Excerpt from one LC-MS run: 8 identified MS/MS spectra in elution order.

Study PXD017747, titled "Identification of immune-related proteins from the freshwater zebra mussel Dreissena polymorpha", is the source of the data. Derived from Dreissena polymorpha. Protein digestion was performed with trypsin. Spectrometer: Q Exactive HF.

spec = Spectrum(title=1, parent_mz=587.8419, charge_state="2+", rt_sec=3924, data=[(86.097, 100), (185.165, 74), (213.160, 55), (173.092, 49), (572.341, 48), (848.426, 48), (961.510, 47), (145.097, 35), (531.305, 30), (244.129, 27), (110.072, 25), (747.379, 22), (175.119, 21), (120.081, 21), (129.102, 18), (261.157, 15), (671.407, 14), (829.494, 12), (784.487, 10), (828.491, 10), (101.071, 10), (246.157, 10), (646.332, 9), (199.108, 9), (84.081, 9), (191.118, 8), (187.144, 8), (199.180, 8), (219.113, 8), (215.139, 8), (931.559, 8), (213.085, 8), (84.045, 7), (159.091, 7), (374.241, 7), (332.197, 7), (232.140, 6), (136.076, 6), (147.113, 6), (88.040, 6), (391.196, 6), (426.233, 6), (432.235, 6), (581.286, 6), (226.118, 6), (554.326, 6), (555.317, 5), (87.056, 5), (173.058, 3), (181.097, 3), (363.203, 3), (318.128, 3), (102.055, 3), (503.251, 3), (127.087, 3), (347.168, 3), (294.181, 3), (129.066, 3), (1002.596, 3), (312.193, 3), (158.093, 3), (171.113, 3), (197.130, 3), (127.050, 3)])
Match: TAAFLVPTLNK
Certainty: 0.90
Mods: none | Theoretical neutral mass: 1173.6758 Da | Species: Dreissena polymorpha
Fragment assignments:
* 84.081 = immonium K-NH3
* 86.097 = immonium L/I
* 87.056 = immonium N
* 120.081 = immonium F
* 129.102 = y1-H2O
* 145.097 = a2
* 147.113 = y1
* 173.092 = b2
* 226.118 = b3-H2O
* 244.129 = b3
* 261.157 = y2
* 294.181 = int(PTL-H2O)
* 312.193 = int(PTL)
* 332.197 = int(AFL)
* 363.203 = a4
* 374.241 = y3
* 391.196 = b4
* 426.233 = int(PTLN)
* 554.326 = y5-H2O
* 555.317 = y5-NH3
* 572.341 = y5
* 671.407 = y6
* 784.487 = y7
* 931.559 = y8
* 1002.596 = y9

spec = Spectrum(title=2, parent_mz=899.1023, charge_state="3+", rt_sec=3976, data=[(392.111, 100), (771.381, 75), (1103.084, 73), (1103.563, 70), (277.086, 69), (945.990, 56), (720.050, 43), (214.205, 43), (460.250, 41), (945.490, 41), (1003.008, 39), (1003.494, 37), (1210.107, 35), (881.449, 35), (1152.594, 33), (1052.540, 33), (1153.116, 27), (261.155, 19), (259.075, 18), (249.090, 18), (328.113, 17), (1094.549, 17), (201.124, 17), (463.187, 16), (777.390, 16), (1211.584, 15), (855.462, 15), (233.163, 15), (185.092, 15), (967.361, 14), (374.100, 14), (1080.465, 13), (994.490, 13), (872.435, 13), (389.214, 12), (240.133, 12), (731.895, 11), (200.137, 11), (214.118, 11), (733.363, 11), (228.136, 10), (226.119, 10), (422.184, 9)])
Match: M(+15.99)EDVTVDGALADREAKELFEAGANK
Certainty: 0.90
Mods: oxidation on M1 | Theoretical neutral mass: 2694.2807 Da | Species: Dreissena polymorpha
Fragment assignments:
* 200.137 = int(AK)
* 201.124 = int(VT)
* 249.090 = a2
* 259.075 = b2-H2O
* 261.155 = y2
* 277.086 = b2
* 328.113 = b3-CH4SO
* 374.100 = b3-H2O
* 389.214 = y4
* 392.111 = b3
* 460.250 = y5
* 945.490 = y18++
* 945.990 = y18++ M+1
* 994.490 = y19-NH3++
* 1003.008 = y19++
* 1052.540 = y20++
* 1094.549 = y21-NH3++
* 1152.594 = y22++
* 1210.107 = y23++

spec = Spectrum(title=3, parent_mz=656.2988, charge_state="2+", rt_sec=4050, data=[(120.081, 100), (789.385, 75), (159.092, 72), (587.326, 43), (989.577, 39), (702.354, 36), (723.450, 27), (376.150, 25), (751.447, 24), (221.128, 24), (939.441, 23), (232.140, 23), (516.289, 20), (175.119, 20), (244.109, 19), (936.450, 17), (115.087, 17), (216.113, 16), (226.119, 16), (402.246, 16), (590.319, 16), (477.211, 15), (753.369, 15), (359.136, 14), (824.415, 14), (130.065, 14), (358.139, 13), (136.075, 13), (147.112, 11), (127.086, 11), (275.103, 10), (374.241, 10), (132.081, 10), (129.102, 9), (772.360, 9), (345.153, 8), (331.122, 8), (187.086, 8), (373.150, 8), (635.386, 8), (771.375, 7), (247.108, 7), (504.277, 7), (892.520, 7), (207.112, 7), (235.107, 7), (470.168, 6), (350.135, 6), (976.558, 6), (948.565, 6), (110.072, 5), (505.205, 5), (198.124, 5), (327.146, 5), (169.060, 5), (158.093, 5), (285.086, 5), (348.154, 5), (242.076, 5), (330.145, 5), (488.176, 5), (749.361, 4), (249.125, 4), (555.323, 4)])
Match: (+42.01)-SGWDAYSENIK
Certainty: 0.99
Mods: acetylation on the N-terminus | Theoretical neutral mass: 1310.5779 Da | Species: Dreissena polymorpha
Fragment assignments:
* 129.102 = y1-H2O
* 136.075 = immonium Y
* 147.112 = y1
* 159.092 = immonium W
* 169.060 = b2-H2O
* 331.122 = int(SEN)
* 345.153 = a3
* 350.135 = int(DAY)
* 359.136 = int(GWD)
* 373.150 = b3
* 374.241 = y3
* 470.168 = b4-H2O
* 488.176 = b4
* 590.319 = y5
* 753.369 = y6
* 824.415 = y7
* 939.441 = y8
Probably mixed in: GLVREPVPQPGSIYLLAR, charge 3, m/z 655.72; its peaks: y1 175.119, b5 555.323, y5 635.386, b7 751.447, y8 892.520, b9 976.558, y9 989.577

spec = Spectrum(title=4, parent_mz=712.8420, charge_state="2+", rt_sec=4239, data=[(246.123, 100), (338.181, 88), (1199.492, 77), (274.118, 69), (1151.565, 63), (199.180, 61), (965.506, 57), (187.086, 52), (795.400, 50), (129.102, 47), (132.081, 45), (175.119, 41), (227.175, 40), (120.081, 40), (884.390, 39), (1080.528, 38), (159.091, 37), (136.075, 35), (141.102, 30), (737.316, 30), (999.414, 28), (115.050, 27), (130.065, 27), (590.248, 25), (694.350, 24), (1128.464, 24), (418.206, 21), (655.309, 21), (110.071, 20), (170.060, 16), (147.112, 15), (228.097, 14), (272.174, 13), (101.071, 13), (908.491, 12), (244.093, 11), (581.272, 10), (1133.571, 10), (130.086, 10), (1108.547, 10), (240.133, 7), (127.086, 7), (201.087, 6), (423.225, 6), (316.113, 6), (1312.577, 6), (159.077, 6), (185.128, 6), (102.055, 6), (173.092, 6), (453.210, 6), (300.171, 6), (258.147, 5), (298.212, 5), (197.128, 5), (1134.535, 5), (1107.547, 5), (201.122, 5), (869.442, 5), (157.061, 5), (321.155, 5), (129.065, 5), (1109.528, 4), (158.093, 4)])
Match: SWADGLTLQDYR
Certainty: 0.99
Mods: none | Theoretical neutral mass: 1423.6732 Da | Species: Dreissena polymorpha
Fragment assignments:
* 101.071 = immonium Q
* 136.075 = immonium Y
* 158.093 = y1-NH3
* 159.091 = immonium W
* 175.119 = y1
* 244.093 = int(QD)
* 246.123 = a2
* 274.118 = b2
* 321.155 = y2-NH3
* 338.181 = y2
* 453.210 = y3
* 581.272 = y4
* 694.350 = y5
* 795.400 = y6
* 908.491 = y7
* 965.506 = y8
* 1080.528 = y9
* 1133.571 = y10-H2O
* 1134.535 = y10-NH3
* 1151.565 = y10

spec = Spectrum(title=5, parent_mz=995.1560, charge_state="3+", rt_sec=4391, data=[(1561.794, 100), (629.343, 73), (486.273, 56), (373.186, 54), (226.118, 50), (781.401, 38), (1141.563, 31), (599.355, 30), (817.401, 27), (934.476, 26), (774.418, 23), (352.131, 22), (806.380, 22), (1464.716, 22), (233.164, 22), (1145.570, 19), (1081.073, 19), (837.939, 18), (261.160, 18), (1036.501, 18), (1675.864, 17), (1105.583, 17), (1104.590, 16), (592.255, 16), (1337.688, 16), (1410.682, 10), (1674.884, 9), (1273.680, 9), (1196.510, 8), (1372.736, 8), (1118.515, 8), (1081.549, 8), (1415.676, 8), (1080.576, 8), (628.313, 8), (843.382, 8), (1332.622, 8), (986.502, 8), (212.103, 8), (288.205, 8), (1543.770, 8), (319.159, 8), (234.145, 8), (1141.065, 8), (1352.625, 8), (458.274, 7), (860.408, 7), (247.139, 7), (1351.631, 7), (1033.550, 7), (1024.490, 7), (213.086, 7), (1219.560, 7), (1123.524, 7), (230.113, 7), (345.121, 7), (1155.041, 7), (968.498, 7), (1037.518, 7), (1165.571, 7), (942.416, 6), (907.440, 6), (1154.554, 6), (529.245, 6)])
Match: MGYAGNTEPQFIIPSC(+57.02)IAVKETASVGDK
Certainty: 0.90
Mods: carbamidomethylation on C16 | Theoretical neutral mass: 2982.4467 Da | Species: Dreissena polymorpha
Fragment assignments:
* 319.159 = y3
* 345.121 = int(PSC(+57.02))
* 352.131 = b3
* 373.186 = int(PQF)
* 486.273 = int(PQFI)
* 529.245 = int(PSC(+57.02)IA)
* 599.355 = int(PQFII)
* 628.313 = int(PSC(+57.02)IAV)
* 781.401 = y15++
* 806.380 = y8
* 837.939 = y16++
* 934.476 = y9
* 1033.550 = y10
* 1080.576 = y20++
* 1081.073 = y20++ M+1
* 1104.590 = y11
* 1145.570 = b21-NH3++
* 1196.510 = b11
* 1410.682 = b27-NH3++
* 1464.716 = y14
* 1543.770 = y15-H2O
* 1561.794 = y15
* 1674.884 = y16

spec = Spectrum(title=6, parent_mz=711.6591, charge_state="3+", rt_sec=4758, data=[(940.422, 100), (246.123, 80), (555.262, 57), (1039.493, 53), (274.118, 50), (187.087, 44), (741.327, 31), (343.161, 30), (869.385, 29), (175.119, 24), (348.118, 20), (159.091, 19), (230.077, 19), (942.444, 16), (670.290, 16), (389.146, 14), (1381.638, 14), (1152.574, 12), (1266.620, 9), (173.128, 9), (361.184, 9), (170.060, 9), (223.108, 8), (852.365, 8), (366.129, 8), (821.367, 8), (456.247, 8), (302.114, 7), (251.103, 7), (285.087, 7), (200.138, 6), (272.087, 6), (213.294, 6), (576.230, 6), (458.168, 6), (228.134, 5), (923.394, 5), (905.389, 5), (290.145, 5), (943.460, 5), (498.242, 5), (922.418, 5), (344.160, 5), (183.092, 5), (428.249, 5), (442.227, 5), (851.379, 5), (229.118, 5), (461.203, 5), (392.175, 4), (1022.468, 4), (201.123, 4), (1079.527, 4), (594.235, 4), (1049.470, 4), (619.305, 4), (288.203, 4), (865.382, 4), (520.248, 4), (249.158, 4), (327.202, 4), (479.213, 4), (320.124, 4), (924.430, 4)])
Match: SWDSYLDNLVAQADGHADR
Certainty: 0.99
Mods: none | Theoretical neutral mass: 2131.9559 Da | Species: Dreissena polymorpha
Fragment assignments:
* 159.091 = immonium W
* 175.119 = y1
* 200.138 = int(NL-CO)
* 201.123 = int(LD-CO)
* 223.108 = int(SY-CO)
* 228.134 = int(NL)
* 229.118 = int(LD)
* 230.077 = int(DN)
* 246.123 = a2
* 251.103 = int(SY)
* 274.118 = b2
* 290.145 = y2
* 302.114 = int(WD)
* 327.202 = int(NLV)
* 343.161 = int(LDN)
* 344.160 = y3-NH3
* 348.118 = int(DSY-H2O)
* 361.184 = y3
* 366.129 = int(DSY)
* 389.146 = b3
* 442.227 = int(DNLV)
* 456.247 = int(LDNL)
* 458.168 = b4-H2O
* 479.213 = int(DSYL)
* 498.242 = y4
* 520.248 = y10++
* 555.262 = y5
* 670.290 = y6
* 741.327 = y7
* 851.379 = y8-H2O
* 852.365 = y8-NH3
* 869.385 = y8
* 922.418 = b17++
* 923.394 = y9-NH3
* 940.422 = y9
* 1022.468 = y10-NH3
* 1039.493 = y10
* 1152.574 = y11
* 1266.620 = y12
* 1381.638 = y13

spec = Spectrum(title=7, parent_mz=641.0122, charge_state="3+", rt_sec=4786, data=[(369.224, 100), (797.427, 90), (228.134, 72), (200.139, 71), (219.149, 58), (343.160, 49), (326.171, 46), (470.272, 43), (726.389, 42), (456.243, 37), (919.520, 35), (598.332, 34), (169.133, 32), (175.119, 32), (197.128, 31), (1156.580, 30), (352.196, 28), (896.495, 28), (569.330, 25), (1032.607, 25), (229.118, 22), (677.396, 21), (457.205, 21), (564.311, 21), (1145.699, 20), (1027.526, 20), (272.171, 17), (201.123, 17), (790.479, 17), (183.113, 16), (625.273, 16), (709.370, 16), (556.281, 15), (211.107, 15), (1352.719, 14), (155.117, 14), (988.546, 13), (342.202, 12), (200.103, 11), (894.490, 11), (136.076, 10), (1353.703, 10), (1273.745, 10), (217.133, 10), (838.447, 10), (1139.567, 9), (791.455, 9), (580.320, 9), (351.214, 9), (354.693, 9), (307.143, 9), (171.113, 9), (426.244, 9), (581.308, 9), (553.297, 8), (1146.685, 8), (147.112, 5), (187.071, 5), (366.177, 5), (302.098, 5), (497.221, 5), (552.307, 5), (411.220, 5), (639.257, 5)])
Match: NLDLLPVEMVAQQTPPR
Certainty: 0.99
Mods: none | Theoretical neutral mass: 1920.0139 Da
Fragment assignments:
* 169.133 = int(PV-CO)
* 171.113 = int(VA)
* 175.119 = y1
* 197.128 = int(PV)
* 200.103 = int(AQ)
* 200.139 = a2
* 201.123 = int(LD-CO)
* 211.107 = b2-NH3
* 228.134 = b2
* 229.118 = int(LD)
* 272.171 = y2
* 326.171 = int(PVE)
* 342.202 = int(LDL)
* 343.160 = b3
* 351.214 = y3-H2O
* 352.196 = y3-NH3
* 354.693 = y6-H2O++
* 369.224 = y3
* 456.243 = b4
* 470.272 = y4
* 552.307 = b5-NH3
* 556.281 = int(PVEMV)
* 569.330 = b5
* 580.320 = y5-H2O
* 581.308 = y5-NH3
* 598.332 = y5
* 709.370 = y6-NH3
* 726.389 = y6
* 797.427 = y7
* 838.447 = y15-H2O++
* 894.490 = b8
* 896.495 = y8
* 1027.526 = y9
* 1156.580 = y10

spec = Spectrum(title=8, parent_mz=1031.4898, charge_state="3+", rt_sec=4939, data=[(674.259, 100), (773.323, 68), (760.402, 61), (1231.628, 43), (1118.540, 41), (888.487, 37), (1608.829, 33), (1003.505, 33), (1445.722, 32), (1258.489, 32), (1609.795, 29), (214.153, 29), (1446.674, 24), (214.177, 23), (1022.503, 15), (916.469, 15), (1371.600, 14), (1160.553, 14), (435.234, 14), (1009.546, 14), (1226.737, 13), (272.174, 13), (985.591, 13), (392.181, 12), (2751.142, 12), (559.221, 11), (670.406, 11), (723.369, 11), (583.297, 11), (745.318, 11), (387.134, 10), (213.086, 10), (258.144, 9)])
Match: (-17.03)-QYFHDVPDGDTILYDVIDDKPEVPYR
Certainty: 0.90
Mods: cyclisation to pyroglutamate on the N-terminus | Theoretical neutral mass: 3091.4451 Da | Species: Dreissena polymorpha
Fragment assignments:
* 213.086 = int(PD)
* 392.181 = int(LYD)
* 435.234 = y3
* 559.221 = b4
* 674.259 = b5
* 723.369 = y12++
* 760.402 = y6
* 773.323 = b6
* 888.487 = y7
* 1003.505 = y8
* 1118.540 = y9
* 1160.553 = y20++
* 1231.628 = y10
* 1258.489 = b11
* 1371.600 = b12
* 1445.722 = y12